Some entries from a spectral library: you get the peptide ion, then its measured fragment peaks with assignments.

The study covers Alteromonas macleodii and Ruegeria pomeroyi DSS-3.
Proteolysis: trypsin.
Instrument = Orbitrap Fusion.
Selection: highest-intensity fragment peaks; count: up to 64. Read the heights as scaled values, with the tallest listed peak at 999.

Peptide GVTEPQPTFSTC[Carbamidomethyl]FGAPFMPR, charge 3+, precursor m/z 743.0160
157.097 104 b2
171.113 44 int(PT-CO)
175.119 131 y1
181.097 70 int(PT-H2O)
196.144 90
197.129 107
198.123 52 int(PQ-CO)
199.108 70 int(PT)
205.097 57 int(FG)
212.139 43
213.087 85 int(TE-H2O)
214.155 196
217.133 105 int(PF-CO)
224.139 72
225.123 41
226.118 352 int(PQ)
231.097 111 int(TE)
240.134 225 b3-H2O
242.150 140
245.128 113 int(PF)
255.145 165 y2-NH3
258.145 141 b3
272.172 234 y2
280.111 52
295.176 47
296.160 73
313.187 100
324.170 259 y5++
328.166 67 int(PTF-H2O)
341.182 45
346.176 42 int(PTF)
365.128 63 int(C[Carbamidomethyl]FG)
365.182 116
369.177 171 b4-H2O
382.208 85
383.190 57
387.188 97 b4
403.212 129 y3
424.220 44 int(PQPT)
436.255 52
464.251 93
481.279 48
482.263 54
498.234 42
550.281 159 y4
575.315 128
612.297 97 b6
647.333 999 y5
674.383 94
718.370 124 y6
734.411 194
745.420 185
775.391 566 y7
874.463 274
922.460 311 y8
987.547 410
1082.490 123 y9
1086.617 103
1173.647 204
1183.538 56 y10
1244.685 303
1270.571 78 y11
1417.635 47 y12
1615.741 83 y14
Assignment confidence: secure, 99%

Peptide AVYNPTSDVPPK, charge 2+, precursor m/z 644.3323
171.113 172 b2
175.119 15
181.096 16 int(PT-H2O)
185.164 19
195.112 21 int(PP)
197.128 19 int(VP)
199.108 29 int(PT)
212.102 14 int(NP)
213.123 20
223.107 20
226.154 34 y2-H2O
228.133 14
233.092 119
235.143 21 int(VY-CO)
240.134 33
244.165 183 y2
250.118 80 int(YN-CO)
261.087 74
261.160 12
263.139 15 int(VY)
268.129 14 int(PTS-H2O)
278.113 214 int(YN)
286.138 13 int(PTS)
289.154 37
316.166 12 b3-H2O
323.207 50 y3-H2O
334.176 53 b3
341.218 999 y3
377.181 12 int(VYN)
383.153 23
389.185 13
401.166 105 int(PTSD)
403.197 34
405.177 22
415.273 15
420.726 164 y8++
440.286 153 y4
448.220 16 b4
454.230 11
460.721 22
472.240 30
482.224 15
498.227 16
500.235 60 int(PTSDV)
515.209 22
586.288 16
597.285 30 int(PTSDVP)
613.340 61
614.261 28
614.351 13
642.344 54 y6
743.393 50 y7
753.370 12
777.335 14
822.435 31 y8-H2O
825.423 13
840.445 436 y8
899.488 28
937.456 11 y9-NH3
954.486 100 y9
965.457 21
1028.546 12
1117.550 89 y10
1128.516 20
Assignment confidence: secure, 99%

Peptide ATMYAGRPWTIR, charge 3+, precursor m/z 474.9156
155.081 47 b2-H2O
157.097 64
157.133 20
158.092 51 y1-NH3
169.133 52
173.092 93 b2
173.128 831
175.119 356 y1
185.164 35
197.103 24
197.128 47
201.123 336
205.100 48
207.113 58
213.087 32
215.085 21
216.134 21
222.095 36
233.095 23
233.164 30
235.107 36
236.647 129
249.159 175
257.123 23
259.140 71
267.116 149
271.175 20 y2-NH3
276.166 39
277.154 65
285.167 29 int(AGR)
286.121 48 b3-H2O
288.202 32 y2
295.111 29
298.176 27
319.165 75
336.694 32 y5++
364.186 178
375.236 35
389.249 24 y3
433.173 22
443.256 88 y7++
448.231 35 int(YAGR)
455.261 110
472.288 999
478.775 299 y8++
543.280 33
552.292 19
560.306 524 y9++
573.316 36
575.323 38 y4
579.272 21
585.371 325
625.826 332 y10++
672.383 180 y5
676.347 64 y11++
681.342 23
690.342 37
735.377 39
748.434 795
833.444 22
868.477 72 y7-NH3
917.497 22
939.515 90 y8-NH3
1102.578 29 y9-NH3
Assignment confidence: secure, 99%

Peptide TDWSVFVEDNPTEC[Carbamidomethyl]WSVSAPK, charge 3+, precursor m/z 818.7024
159.092 999 immonium W
159.110 67
169.097 96 int(AP)
171.076 103
171.112 126 int(PT-CO)
175.119 89
181.097 98 int(PT-H2O)
185.164 84
187.107 71 int(SV)
189.087 99 a2
199.108 125 int(PT)
201.123 57 int(VE-CO)
213.087 97
217.081 204 b2
219.149 261 int(VF-CO)
226.155 119 y2-H2O
229.118 76 int(VE)
244.165 743 y2
247.144 215 int(VF)
256.108 124 int(WS-H2O)
274.119 129 int(WS)
310.137 61
315.202 207 y3
328.114 127
334.176 105 int(SVF)
341.109 80
355.124 109
355.176 136
385.165 60
402.235 335 y4
403.158 135 b3
472.182 251 b4-H2O
488.175 59
490.195 148 b4
491.213 79 int(FVED)
501.303 129 y5
532.244 58 y9++
571.249 170 b5-H2O
588.333 277 y6
589.262 72 b5
620.815 68
621.322 83
631.298 268 y11++
699.329 119
699.437 155
700.312 57
718.314 67 b6-H2O
720.392 76
736.328 88 b6
758.045 313
774.415 205 y7
787.401 177
813.462 70
835.394 58 b7
934.444 346 y8
1045.465 61 y9-H2O
1063.483 318 y9
1154.586 97
1164.538 151 y10
1240.634 122
1241.626 137
1243.586 138 y11-H2O
1261.586 369 y11
1354.698 81
Assignment confidence: secure, 99%